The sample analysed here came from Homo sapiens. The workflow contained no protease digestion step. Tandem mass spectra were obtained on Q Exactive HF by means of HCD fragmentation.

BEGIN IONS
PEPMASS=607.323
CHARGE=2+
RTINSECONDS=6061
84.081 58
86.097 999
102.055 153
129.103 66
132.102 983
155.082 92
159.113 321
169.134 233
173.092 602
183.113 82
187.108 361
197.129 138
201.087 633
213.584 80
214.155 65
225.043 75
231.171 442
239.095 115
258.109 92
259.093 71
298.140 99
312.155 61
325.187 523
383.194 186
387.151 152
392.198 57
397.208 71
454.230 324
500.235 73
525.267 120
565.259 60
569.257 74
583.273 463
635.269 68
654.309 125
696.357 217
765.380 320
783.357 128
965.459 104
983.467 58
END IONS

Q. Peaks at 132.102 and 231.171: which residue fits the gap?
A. They sit 99.069 apart, and that matches valine (V) (residue mass 99.068).

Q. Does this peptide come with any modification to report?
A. No.

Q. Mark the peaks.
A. 86.097 [immonium L/I], 102.055 [immonium E], 132.102 [y1], 159.113 [internal SV-CO], 169.134 [internal PV-CO], 173.092 [a2], 187.108 [internal SV], 197.129 [internal PV], 201.087 [b2], 231.171 [y2], 258.109 [internal QE], 259.093 [internal EE], 298.140 [b3], 325.187 [internal PVQ], 387.151 [internal QEE], 397.208 [b4], 454.230 [internal EPVQ], 500.235 [internal QEEL], 525.267 [b5], 583.273 [internal PVQEE], 654.309 [b6], 696.357 [internal PVQEEL], 783.357 [b7], 965.459 [b9-H2O], 983.467 [b9]

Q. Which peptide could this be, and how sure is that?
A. AEPVQEELSVL (prob. 99%)

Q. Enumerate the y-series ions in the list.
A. y1 and y2.

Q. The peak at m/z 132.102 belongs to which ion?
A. The peak at m/z 132.102 belongs to y1, i.e. the last residue (L), charge 1+.